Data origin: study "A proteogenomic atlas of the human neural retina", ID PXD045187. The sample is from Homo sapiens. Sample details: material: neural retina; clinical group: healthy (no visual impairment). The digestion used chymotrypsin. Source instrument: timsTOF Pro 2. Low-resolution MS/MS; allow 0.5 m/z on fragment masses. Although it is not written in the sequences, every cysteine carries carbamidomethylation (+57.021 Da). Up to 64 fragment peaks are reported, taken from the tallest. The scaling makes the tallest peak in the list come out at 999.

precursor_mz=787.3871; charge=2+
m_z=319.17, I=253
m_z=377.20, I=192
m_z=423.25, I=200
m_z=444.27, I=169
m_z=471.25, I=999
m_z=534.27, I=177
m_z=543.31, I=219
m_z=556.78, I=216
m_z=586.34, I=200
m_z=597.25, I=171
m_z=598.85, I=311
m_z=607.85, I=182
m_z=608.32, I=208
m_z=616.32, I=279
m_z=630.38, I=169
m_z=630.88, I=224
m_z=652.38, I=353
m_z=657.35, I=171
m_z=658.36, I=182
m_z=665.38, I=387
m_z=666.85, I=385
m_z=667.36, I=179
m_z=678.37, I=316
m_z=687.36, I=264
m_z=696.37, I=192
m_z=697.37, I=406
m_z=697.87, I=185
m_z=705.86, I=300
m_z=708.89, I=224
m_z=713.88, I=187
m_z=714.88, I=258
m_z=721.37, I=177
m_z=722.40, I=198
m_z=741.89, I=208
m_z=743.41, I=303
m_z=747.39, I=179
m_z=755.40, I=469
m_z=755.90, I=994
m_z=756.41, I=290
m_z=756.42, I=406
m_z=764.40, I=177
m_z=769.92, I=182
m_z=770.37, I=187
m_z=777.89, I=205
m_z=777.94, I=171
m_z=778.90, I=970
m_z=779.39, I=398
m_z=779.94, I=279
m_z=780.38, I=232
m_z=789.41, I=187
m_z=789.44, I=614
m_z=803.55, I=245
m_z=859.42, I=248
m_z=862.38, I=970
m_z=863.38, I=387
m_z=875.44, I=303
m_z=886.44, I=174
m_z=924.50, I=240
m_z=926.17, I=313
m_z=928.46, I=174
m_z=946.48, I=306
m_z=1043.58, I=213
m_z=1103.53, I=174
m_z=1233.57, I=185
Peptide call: NQVEIKPEM[Oxidation]IGHY
Conf.: 90%
Also possible: none
Elemental formula: C69H108N18O22S
Theoretical neutral mass: 1572.7606 Da
Error: -0.6 ppm
Share of listed intensity explained: 16%
Cleavages seen: 3 of 12
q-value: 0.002
Source protein: Small ribosomal subunit protein uS19 (RPS15, P62841)
Precursor neutral mass: 1572.760 Da
Stretches of unproven order: N1-E4, I5-K6, P7-G11, H12-Y13
Assignments: 319.17 [y2], 471.25 [b4], 747.39 [y6-H2O], 862.38 [y7], 863.38 [y7 M+1], 1103.53 [y9]